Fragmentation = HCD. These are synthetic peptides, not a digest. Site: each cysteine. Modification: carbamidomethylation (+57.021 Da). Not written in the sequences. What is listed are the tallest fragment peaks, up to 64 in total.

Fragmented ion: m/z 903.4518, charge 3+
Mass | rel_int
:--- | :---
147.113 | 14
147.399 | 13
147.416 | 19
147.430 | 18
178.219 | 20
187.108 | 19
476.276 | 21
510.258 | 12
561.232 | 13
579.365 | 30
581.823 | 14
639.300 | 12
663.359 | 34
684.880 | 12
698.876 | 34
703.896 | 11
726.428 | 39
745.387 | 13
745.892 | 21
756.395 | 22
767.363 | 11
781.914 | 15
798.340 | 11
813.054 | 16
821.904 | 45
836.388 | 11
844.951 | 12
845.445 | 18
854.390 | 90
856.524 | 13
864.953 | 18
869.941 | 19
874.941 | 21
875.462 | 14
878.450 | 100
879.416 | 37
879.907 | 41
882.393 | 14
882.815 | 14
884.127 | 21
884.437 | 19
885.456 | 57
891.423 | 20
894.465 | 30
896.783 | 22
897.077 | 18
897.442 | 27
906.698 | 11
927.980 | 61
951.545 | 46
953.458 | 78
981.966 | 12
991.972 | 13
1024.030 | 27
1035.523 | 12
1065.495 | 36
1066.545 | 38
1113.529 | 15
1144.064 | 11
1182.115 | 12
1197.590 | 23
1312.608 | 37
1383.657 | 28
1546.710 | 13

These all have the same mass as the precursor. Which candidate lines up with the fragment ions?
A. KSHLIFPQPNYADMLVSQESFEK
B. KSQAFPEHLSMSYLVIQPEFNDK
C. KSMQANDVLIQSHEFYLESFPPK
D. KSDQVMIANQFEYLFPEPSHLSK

Option A. b and y ion matches: 26 for A, 1 for B, 1 for C and 2 for D.

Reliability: high, 99%
Ions assigned: 147.113: y_1 +K, 510.258: y_4 +SFE, 639.300: y_5 +E, 767.363: y_6 +Q, 854.390: y_7 +S, 953.458: y_8 +V, 1066.545: y_9 +L, 1197.590: y_10 +M, 1312.608: y_11 +D, 1383.657: y_12 +A, 1546.710: y_13 +Y, 879.416: y_15++ +PN, 991.972: y_17++ +PQ, 1065.495: y_18++ +F, 579.365: b_5, 726.428: b_6 +F, 951.545: b_8 +PQ, 476.276: b_8++, 581.823: b_10++ +PN, 663.359: b_11++ +Y, 698.876: b_12++ +A, 756.395: b_13++ +D, 821.904: b_14++ +M, 878.450: b_15++ +L, 927.980: b_16++ +V, 1035.523: b_18++ +SQ, 836.388: y_7-H2O, 1113.529: y_19-NH3++, 869.941: b_15-NH3++, 897.442: precursor-H2O+++, 187.108: internal VS, 561.232: internal PNYAD